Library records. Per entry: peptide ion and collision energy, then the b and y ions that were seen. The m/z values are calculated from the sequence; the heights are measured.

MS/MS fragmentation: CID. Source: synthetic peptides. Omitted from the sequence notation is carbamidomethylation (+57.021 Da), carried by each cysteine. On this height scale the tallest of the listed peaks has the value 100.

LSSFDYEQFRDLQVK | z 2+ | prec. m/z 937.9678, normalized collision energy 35
374.240	8	y3
435.224	1	b4
453.264	1	y7(2+)
487.324	60	y4
517.293	4	y8(2+)
550.251	15	b5
581.814	6	y9(2+)
602.351	15	y5
637.296	5	b10(2+)
663.346	79	y10(2+)
694.810	15	b11(2+)
713.314	5	b6
720.859	18	y11(2+)
751.352	15	b12(2+)
758.452	42	y6
794.394	27	y12(2+)
815.381	34	b13(2+)
837.910	80	y13(2+)
842.357	15	b7
864.915	13	b14(2+)
881.426	44	y14(2+)
905.520	49	y7
970.415	9	b8
1033.579	51	y8
1117.484	5	b9
1162.621	40	y9
1273.585	23	b10
1325.685	64	y10
1388.612	100	b11
1440.712	15	y11
1501.696	35	b12
1587.780	3	y12
1629.754	55	b13
1674.812	2	y13
1728.823	30	b14

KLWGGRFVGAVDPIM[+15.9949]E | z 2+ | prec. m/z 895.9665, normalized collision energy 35
295.096	10	y2
408.180	3	y3
428.266	1	b3
472.777	3	b8(2+)
501.288	1	b9(2+)
505.233	42	y4
536.806	2	b10(2+)
586.340	2	b11(2+)
620.260	17	y5
625.316	2	y11(2+)
643.854	4	b12(2+)
653.827	1	y12(2+)
682.337	2	y13(2+)
692.380	6	b13(2+)
698.410	3	b6
719.328	4	y6
748.922	14	b14(2+)
775.377	4	y14(2+)
790.365	12	y7
822.440	57	b15(2+)
831.919	15	y15(2+)
845.478	8	b7
847.387	9	y8
944.547	17	b8
946.455	3	y9
1001.568	5	b9
1072.605	7	b10
1171.673	26	b11
1249.625	2	y11
1286.700	100	b12
1306.646	2	y12
1363.667	3	y13
1383.753	2	b13
1496.837	5	b14
1549.747	4	y14
1662.831	2	y15

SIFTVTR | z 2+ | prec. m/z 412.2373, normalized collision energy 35
175.119	1	y1
201.123	31	b2
276.167	5	y2
312.179	11	y5(2+)
348.192	6	b3
375.235	5	y3
449.239	3	b4
476.283	12	y4
548.308	2	b5
623.351	100	y5

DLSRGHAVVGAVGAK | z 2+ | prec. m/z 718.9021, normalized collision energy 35
218.150	1	y2
275.171	12	y3
369.188	11	b7(2+)
374.240	10	y4
418.722	12	b8(2+)
445.277	4	y5
454.769	3	y10(2+)
468.257	9	b9(2+)
472.251	6	b4
496.767	42	b10(2+)
502.298	23	y6
529.273	2	b5
532.286	46	b11(2+)
561.331	3	y12(2+)
581.820	14	b12(2+)
601.367	22	y7
604.847	8	y13(2+)
610.331	29	b13(2+)
645.849	14	b14(2+)
661.389	100	y14(2+)
666.332	12	b6
700.435	16	y8
737.369	9	b7
771.472	7	y9
836.437	26	b8
908.531	6	y10
935.506	27	b9
965.553	10	y11
992.527	7	b10
1063.564	16	b11
1162.633	24	b12
1219.654	6	b13
1290.691	7	b14

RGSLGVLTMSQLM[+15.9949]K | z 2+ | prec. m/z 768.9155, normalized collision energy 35
570.336	50	b6
622.323	75	y5
683.420	75	b7
695.863	25	b13(2+)
753.363	25	y6
784.468	50	b8
854.411	25	y7
915.508	75	b9
967.495	50	y8
1002.540	25	b10
1130.599	75	b11
1243.683	100	b12
1390.718	25	b13

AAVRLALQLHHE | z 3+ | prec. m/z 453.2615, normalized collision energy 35
143.081	8	b2
148.060	5	y1
199.629	2	b4(2+)
211.593	5	y3(2+)
242.150	12	b3
256.171	3	b5(2+)
268.135	14	y4(2+)
285.119	34	y2
291.690	17	b6(2+)
332.164	9	y5(2+)
348.232	20	b7(2+)
388.706	30	y6(2+)
398.251	17	b4
412.261	34	b8(2+)
422.178	59	y3
424.225	19	y7(2+)
468.803	5	b9(2+)
480.767	6	y8(2+)
511.335	16	b5
535.262	77	y4
537.333	20	b10(2+)
558.817	18	y9(2+)
582.372	72	b6
605.862	29	b11(2+)
608.352	100	y10(2+)
643.870	56	y11(2+)
663.321	34	y5
695.456	49	b7
776.405	13	y6
823.515	19	b8
936.599	4	b9
1073.658	2	b10

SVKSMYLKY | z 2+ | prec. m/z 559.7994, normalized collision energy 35
182.081	8	y1
187.108	5	b2
310.176	24	y2
315.203	3	b3
402.235	5	b4
405.215	3	b7(2+)
423.260	8	y3
466.749	94	y7(2+)
469.262	8	b8(2+)
516.283	6	y8(2+)
533.275	10	b5
586.324	9	y4
696.339	17	b6
717.364	10	y5
804.396	49	y6
809.423	100	b7
932.491	34	y7
937.518	23	b8

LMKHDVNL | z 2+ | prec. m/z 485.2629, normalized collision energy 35
245.132	9	b2
246.145	20	y2
345.213	8	y3
362.694	12	b6(2+)
373.227	2	b3
419.716	32	b7(2+)
428.721	100	y7(2+)
460.240	3	y4
510.286	2	b4
597.299	15	y5
625.313	20	b5
724.381	46	b6
725.394	66	y6
838.424	6	b7
856.435	9	y7

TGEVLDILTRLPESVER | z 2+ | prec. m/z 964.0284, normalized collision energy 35
288.119	1	b3
387.187	1	b4
490.262	18	y4
500.271	1	b5
543.799	1	y9(2+)
600.341	2	y10(2+)
615.298	3	b6
656.883	100	y11(2+)
714.396	5	y12(2+)
716.357	22	y6
728.383	3	b7
770.938	2	y13(2+)
812.451	2	b15(2+)
820.473	27	y14(2+)
829.441	17	y7
841.467	1	b8
884.994	3	y15(2+)
913.505	2	y16(2+)
942.514	15	b9
1086.590	1	y9
1098.615	12	b10
1211.699	11	b11
1312.758	1	y11
1437.795	19	b13
1524.827	3	b14
1623.895	2	b15
1752.938	13	b16

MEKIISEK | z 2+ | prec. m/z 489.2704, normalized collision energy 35
147.113	6	y1
261.090	31	b2
276.155	5	y2
351.696	2	b6(2+)
359.229	29	y6(2+)
363.187	37	y3
389.185	3	b3
416.218	1	b7(2+)
423.750	54	y7(2+)
476.271	36	y4
502.269	27	b4
589.356	58	y5
615.353	23	b5
702.385	4	b6
717.451	100	y6
831.428	12	b7
846.493	27	y7

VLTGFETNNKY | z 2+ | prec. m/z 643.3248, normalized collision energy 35
182.081	4	y1
213.160	24	b2
310.176	14	y2
314.207	15	b3
371.229	10	b4
384.680	3	y6(2+)
424.219	14	y3
458.214	11	y7(2+)
486.725	6	y8(2+)
518.297	18	b5
537.249	65	y9(2+)
538.262	41	y4
552.788	100	b10(2+)
593.791	17	y10(2+)
647.340	6	b6
748.388	10	b7
768.352	41	y6
862.430	8	b8
915.421	44	y7
972.442	31	y8
976.473	23	b9
1073.490	85	y9
1104.568	25	b10
1186.574	4	y10

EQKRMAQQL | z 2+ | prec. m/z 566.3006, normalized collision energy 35
260.160	22	y2
373.703	11	y6(2+)
436.724	22	b7(2+)
437.750	11	y7(2+)
459.256	11	y4
500.753	100	b8(2+)
501.779	56	y8(2+)
542.305	33	b4
744.382	22	b6
746.398	33	y6
872.441	44	b7
874.493	11	y7

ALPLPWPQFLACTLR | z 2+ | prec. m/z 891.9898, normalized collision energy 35
282.181	2	b3
395.265	3	b4
549.281	2	y4
553.295	3	y9(2+)
620.318	2	y5
678.397	6	b6
694.861	48	y11(2+)
733.403	1	y6
799.929	100	y13(2+)
1105.582	22	y9
1291.662	2	y10
1388.714	34	y11
1598.851	1	y13

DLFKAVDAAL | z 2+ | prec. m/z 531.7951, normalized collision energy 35
203.139	11	y2
229.118	12	b2
274.176	2	y3
376.187	7	b3
389.203	33	y4
417.740	4	y8(2+)
430.729	24	b8(2+)
466.248	100	b9(2+)
488.271	6	y5
504.282	12	b4
559.309	3	y6
575.319	3	b5
674.387	60	b6
687.404	11	y7
789.414	9	b7
834.472	29	y8
860.451	35	b8
931.488	72	b9